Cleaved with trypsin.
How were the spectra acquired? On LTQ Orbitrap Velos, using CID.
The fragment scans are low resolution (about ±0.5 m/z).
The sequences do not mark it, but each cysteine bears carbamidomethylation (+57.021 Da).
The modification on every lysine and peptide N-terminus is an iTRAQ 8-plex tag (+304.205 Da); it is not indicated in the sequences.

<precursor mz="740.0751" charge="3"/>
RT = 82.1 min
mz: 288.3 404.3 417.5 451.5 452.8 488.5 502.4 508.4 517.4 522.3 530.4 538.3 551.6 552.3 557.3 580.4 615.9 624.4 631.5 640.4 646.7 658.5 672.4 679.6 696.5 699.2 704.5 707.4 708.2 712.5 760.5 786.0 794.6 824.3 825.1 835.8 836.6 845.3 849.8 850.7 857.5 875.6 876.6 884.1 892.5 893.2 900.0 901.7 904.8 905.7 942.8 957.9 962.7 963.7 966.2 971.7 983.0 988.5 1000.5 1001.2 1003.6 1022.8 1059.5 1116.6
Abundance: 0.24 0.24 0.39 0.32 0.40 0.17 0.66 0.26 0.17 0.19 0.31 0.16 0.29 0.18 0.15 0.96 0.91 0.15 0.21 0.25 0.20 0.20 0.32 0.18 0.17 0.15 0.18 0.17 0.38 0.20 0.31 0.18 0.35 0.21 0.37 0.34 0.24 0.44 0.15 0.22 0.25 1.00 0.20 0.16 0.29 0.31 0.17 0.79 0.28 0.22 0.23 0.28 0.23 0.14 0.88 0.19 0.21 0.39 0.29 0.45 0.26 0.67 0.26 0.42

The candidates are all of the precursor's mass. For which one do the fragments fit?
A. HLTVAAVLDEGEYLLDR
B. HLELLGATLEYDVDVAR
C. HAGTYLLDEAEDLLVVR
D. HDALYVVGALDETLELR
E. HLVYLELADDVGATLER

HDALYVVGALDETLELR, option D. The b and y ions that match come to 4 for A, 2 for B, 5 for C, 23 for D and 11 for E.

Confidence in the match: 90%
Assigned peaks: 288.3 y2, 417.5 y3, 452.8 b5(2+), 502.4 b6(2+), 530.4 y4 or y9(2+), 557.3 b2, 580.4 b8(2+), 615.9 b9(2+), 631.5 y5, 672.4 b10(2+), 760.5 y6, 794.6 b12(2+), 845.3 b13(2+), 857.5 y7-H2O, 875.6 y7, 876.6 y7 M+1, 901.7 b14(2+), 966.2 b15(2+), 988.5 y8, 1003.6 b6, 1022.8 b16(2+), 1059.5 y9, 1116.6 y10